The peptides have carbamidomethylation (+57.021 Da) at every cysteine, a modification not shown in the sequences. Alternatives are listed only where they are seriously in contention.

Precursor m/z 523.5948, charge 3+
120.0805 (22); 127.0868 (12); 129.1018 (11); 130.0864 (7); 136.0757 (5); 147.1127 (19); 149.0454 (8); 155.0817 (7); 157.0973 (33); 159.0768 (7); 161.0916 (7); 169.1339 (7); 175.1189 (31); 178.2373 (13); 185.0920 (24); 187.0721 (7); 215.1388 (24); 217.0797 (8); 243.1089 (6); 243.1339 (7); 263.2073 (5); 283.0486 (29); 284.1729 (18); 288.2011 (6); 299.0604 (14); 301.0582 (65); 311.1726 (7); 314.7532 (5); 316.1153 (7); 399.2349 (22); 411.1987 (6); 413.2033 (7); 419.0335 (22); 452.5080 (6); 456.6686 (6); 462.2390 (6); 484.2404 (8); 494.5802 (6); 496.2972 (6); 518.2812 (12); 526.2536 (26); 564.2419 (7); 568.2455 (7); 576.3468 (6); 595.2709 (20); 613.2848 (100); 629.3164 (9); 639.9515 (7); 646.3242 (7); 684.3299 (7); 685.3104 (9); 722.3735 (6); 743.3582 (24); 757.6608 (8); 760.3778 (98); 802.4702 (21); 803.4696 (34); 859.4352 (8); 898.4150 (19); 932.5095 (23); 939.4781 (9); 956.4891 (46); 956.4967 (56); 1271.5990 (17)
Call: SPLN(deam)AEPVNQSFHK
Probability: 98%
Alternative assignments: none
Mods: deamidation on N4
Molecular formula: C69H105N19O23
Calculated monoisotopic mass: 1567.7631 Da
Mass error: -0.3 ppm
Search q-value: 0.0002
Residues whose order the peaks leave open: S1-P2, S11-F12
Annotation: 613.2848 is b6, 760.3778 is y6, 956.4967 is y8, 157.0973 is a2, 526.2536 is PLN(deam)AE internal, 743.3582 is y6-NH3, 185.0920 is b2, 120.0805 is Imm-F, 595.2709 is b6-H2O, 147.1127 is y1, 284.1729 is y2, 1271.5990 is y11, 518.2812 is y4, 129.1018 is y1-H2O, 939.4781 is y8-NH3, 859.4352 is y7, 484.2404 is b5, 316.1153 is N(deam)AE internal, 187.0721 is N(deam)A internal, 646.3242 is y5, 684.3299 is y12-NH3^2, 311.1726 is PVN internal, 159.0768 is N(deam)A-CO internal, 413.2033 is b4, 130.0864 is y1-NH3, 243.1089 is NQ internal

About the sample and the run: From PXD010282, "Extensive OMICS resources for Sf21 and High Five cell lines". Organisms in this study: Spodoptera frugiperda and Trichoplusia ni. Recorded for this sample: strain: High Five; material: cells; extract: tryptic peptides, high pH reversed-phase prefractionated; method: MaxQuant Andromeda peak list, HCD FTMS. Cleavage enzyme: trypsin. Peaks come from MaxQuant's processed lists, in which most multiply charged fragments are given as 1+.